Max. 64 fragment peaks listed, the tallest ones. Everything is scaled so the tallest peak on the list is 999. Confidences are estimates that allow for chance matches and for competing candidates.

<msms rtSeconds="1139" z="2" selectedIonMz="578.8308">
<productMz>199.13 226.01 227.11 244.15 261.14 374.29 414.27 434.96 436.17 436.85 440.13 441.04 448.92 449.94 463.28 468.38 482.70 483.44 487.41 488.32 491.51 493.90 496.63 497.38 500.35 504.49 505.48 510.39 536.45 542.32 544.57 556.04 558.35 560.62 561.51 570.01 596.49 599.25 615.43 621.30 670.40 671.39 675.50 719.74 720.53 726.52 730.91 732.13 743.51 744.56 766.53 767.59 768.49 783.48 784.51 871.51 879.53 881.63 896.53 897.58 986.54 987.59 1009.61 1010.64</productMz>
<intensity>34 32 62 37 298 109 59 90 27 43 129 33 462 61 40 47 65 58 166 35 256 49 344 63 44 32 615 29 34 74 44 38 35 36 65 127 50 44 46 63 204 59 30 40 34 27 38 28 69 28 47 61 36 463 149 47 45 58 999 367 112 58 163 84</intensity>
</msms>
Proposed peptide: GIDKQGALLLE - 99%
Modified residues: none
Elemental formula: C51H89N13O17
Calculated monoisotopic mass: 1155.6499 Da
Mass error: -2.5 ppm
Intensity explained: 68%
Backbone bonds with an ion: 9 of 10
Protein's organism: Escherichia coli
Precursor neutral mass: 1155.647 Da
Termini: one end was not made by the enzyme
Residues the ladder does not order: G1-I2
Labelled peaks:
- y2+, 261.14
- y3+, 374.29
- b4+, 414.27
- b9++, 448.92
- y4+, 487.41
- y4+ M+1, 488.32
- b10++, 505.48
- b5+, 542.32
- y5+, 558.35
- parent-H2O++, 570.01
- y6+, 615.43
- b7+, 670.40
- b7+ M+1, 671.39
- y7-NH3+, 726.52
- y7+, 743.51
- y7+ M+1, 744.56
- b8-NH3+, 766.53
- b8+, 783.48
- b8+ M+1, 784.51
- y8+, 871.51
- b9-NH3+, 879.53
- b9+, 896.53
- b9+ M+1, 897.58
- y9+, 986.54
- y9+ M+1, 987.59
- b10+, 1009.61
- b10+ M+1, 1010.64

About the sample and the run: Origin (species): Homo sapiens. Experimental condition: strain: HEK293T; material: cells, streptavidin pull-down of biotinylated proteins; treatment: biotin; dose: 50 µM biotin; time: 18 h biotin labelling; medium: DMEM with 10% fetal bovine serum. Cleavage enzyme: trypsin. Data were collected with CID fragmentation on LTQ Orbitrap Velos. Expect fragment mass errors of up to 0.5 m/z.